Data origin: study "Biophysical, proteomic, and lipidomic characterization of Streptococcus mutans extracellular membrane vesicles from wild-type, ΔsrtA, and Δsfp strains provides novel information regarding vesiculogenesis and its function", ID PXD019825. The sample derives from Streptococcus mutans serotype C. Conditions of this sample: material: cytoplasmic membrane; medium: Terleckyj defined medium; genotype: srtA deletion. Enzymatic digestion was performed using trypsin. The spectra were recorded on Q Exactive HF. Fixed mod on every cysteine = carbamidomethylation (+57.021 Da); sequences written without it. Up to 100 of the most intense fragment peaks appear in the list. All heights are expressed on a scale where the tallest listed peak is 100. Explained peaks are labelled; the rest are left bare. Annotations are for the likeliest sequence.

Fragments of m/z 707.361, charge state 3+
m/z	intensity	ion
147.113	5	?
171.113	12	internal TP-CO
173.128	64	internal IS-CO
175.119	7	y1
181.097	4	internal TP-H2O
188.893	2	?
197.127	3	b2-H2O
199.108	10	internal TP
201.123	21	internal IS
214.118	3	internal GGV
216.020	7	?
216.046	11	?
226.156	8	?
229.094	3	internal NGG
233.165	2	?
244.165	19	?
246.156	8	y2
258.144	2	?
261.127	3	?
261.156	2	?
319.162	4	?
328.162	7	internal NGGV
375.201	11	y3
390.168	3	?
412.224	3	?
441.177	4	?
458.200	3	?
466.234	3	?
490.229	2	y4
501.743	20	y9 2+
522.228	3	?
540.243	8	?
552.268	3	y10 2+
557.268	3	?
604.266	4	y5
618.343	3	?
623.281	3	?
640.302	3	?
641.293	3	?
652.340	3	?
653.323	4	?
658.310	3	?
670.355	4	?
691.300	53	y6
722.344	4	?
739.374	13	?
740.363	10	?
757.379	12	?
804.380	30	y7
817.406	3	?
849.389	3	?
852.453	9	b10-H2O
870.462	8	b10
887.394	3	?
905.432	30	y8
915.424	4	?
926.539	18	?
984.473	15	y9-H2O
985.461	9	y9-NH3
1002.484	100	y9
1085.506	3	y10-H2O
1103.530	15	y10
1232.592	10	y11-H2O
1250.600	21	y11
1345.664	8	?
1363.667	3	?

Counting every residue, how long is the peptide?
21 residues.

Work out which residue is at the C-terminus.
R = arginine.

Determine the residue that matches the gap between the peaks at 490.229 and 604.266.
Delta = 114.037; match: asparagine (N) (residue mass 114.043).

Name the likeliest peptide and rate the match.
TITGANGGVVFTPTISNDEAR - near certain

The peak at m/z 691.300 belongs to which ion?
The signal at m/z 691.300 is annotated y6: the last 6 residues (SNDEAR), charge 1+.

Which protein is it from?
Purine operon repressor (purR, Q8DVV6), residues 61 to 81.

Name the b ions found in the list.
b10.

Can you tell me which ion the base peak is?
Peak m/z 1002.484 -> y9: the last 9 residues (PTISNDEAR), charge 1+.